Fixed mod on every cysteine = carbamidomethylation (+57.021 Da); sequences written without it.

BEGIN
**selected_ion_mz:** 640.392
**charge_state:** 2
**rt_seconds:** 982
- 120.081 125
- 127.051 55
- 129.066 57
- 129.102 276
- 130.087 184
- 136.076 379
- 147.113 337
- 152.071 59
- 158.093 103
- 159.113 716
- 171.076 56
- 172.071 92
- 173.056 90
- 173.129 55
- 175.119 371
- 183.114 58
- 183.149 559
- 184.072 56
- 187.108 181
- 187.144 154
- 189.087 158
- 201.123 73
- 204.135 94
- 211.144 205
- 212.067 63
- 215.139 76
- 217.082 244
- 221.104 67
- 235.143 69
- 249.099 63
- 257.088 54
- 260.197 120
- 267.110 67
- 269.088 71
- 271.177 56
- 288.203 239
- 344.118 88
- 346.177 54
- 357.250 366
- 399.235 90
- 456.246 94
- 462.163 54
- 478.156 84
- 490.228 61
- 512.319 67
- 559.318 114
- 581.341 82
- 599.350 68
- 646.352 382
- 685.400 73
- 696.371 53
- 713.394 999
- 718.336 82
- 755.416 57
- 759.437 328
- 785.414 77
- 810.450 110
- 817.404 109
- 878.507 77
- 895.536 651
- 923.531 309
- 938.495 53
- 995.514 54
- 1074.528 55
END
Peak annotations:
147.11  y1
260.20  y2
357.25  y3
399.24  b3
512.32  b4
599.35  b5
713.39  b6
810.45  b7
923.53  b8
129.10  y1-H2O
130.09  y1-NH3
581.34  b5-H2O
696.37  b6-NH3
685.40  a6
895.54  a8
Match: RLEISNPIPIK (confident, 99%)
Chemical formula: C58H102N16O16 | Matched intensity: 36% | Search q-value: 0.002 | Protein match: Unconventional myosin-XVIIIa (MYO18A, Q92614) | Protein positions: 59-69 | Taxon: Homo sapiens | Precursor neutral mass: 1278.769 Da | Cleavage: one end was not made by the enzyme | Residues the ladder does not order: R1-E3

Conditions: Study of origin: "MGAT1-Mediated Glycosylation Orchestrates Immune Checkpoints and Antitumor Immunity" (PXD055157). The biological material was derived from Homo sapiens. Recorded for this sample: strain: MDA-MB-468; material: cell lysate; extract: anti-Flag immunopurification, on-bead digest. The digestion used trypsin. MS2 spectra: HCD, acquired on Q Exactive Plus.